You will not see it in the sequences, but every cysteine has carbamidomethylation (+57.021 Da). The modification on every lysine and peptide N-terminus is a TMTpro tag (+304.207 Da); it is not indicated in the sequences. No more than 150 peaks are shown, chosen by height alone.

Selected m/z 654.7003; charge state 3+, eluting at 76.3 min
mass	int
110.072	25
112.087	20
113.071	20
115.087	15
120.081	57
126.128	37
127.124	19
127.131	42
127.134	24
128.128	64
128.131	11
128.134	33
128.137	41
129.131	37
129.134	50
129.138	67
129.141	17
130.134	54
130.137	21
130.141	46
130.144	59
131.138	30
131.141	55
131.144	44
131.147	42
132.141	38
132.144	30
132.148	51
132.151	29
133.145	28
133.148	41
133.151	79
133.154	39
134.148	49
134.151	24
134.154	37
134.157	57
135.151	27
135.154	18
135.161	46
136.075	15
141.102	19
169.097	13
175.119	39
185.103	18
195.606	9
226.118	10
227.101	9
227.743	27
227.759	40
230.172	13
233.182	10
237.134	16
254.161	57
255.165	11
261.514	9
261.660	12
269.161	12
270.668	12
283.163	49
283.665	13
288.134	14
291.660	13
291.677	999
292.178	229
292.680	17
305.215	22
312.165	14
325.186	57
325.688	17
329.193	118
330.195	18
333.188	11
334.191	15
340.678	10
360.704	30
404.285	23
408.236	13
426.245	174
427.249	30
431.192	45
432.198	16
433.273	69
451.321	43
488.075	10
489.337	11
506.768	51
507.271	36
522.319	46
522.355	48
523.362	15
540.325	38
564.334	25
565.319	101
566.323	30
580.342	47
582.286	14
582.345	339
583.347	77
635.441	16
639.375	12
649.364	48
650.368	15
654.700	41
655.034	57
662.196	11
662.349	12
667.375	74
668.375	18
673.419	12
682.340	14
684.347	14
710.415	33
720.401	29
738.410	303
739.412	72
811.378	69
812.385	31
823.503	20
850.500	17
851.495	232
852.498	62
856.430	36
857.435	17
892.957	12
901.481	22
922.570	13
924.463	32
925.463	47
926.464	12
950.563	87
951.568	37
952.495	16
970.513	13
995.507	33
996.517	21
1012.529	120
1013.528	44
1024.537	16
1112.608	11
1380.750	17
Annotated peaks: y1 +R 175.119, y3 +PG 329.193, y5 +PR 582.345, y5²⁺ 291.677, y9 1012.529, y9²⁺ 506.768, b1 +Q 433.273, b2 +F 580.342, b3 +S 667.375, b4 +A 738.410, b5 +L 851.495, b6 +V 950.563, b10 1380.750, y3-NH3 312.165, y5-NH3 565.319, y5-NH3²⁺ 283.163, y6-NH3²⁺ 340.678, y9-NH3 995.507, b3-H2O 649.364, b4-H2O 720.401, a3 639.375, a4 710.415, a5 823.503, a6 922.570, parent³⁺ 654.700, PA-CO internal 141.102, PA internal 169.097, PR internal 254.161, PRPG internal 408.236, PAFD internal 431.192, PAFDPR internal 684.347, immonium R-NH3 112.087, immonium F 120.081, whole tag 305.215, reporter ion 126.128, reporter ion 127.124, reporter ion 127.131, reporter ion 127.134, reporter ion 128.128, reporter ion 128.131, reporter ion 128.134, reporter ion 128.137, reporter ion 129.131, reporter ion 129.134, reporter ion 129.138, reporter ion 129.141, reporter ion 130.134, reporter ion 130.137, reporter ion 130.141, reporter ion 130.144, reporter ion 131.138, reporter ion 131.141, reporter ion 131.144, reporter ion 131.147, reporter ion 132.141, reporter ion 132.144, reporter ion 132.148, reporter ion 132.151, reporter ion 133.145, reporter ion 133.148, reporter ion 133.151, reporter ion 133.154, reporter ion 134.148, reporter ion 134.151, reporter ion 134.154, reporter ion 134.157, reporter ion 135.151, reporter ion 135.154, reporter ion 135.161, PR internal isotope 255.165, y5-NH3²⁺ isotope 283.665, y5²⁺ isotope 292.178, y5²⁺ 2nd isotope 292.680, y3 isotope 330.195, PAFD internal isotope 432.198, y9²⁺ isotope 507.271, y5-NH3 isotope 566.323, y5 isotope 583.347, b3-H2O isotope 650.368, parent³⁺ isotope 655.034, b3 isotope 668.375, b4 isotope 739.412, b5 isotope 852.498, b6 isotope 951.568, y9-NH3 isotope 996.517, y9 isotope 1013.528
Rank 1: QFSALVPAFDPRPGR
Probability: 99%
Next best: n/a
Precursor mass error: -0.9 ppm | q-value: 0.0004 | Protein match: E3 ubiquitin-protein ligase HECTD1 (HECTD1, Q9ULT8) | Taxon: Homo sapiens | Stretches of unproven order: P7-D10, P11-R12, P13-G14

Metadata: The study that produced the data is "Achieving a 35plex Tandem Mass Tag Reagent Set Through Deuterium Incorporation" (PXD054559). The biological material was derived from Homo sapiens. Recorded for this sample: material: cells. Proteolysis: trypsin. These are HCD spectra.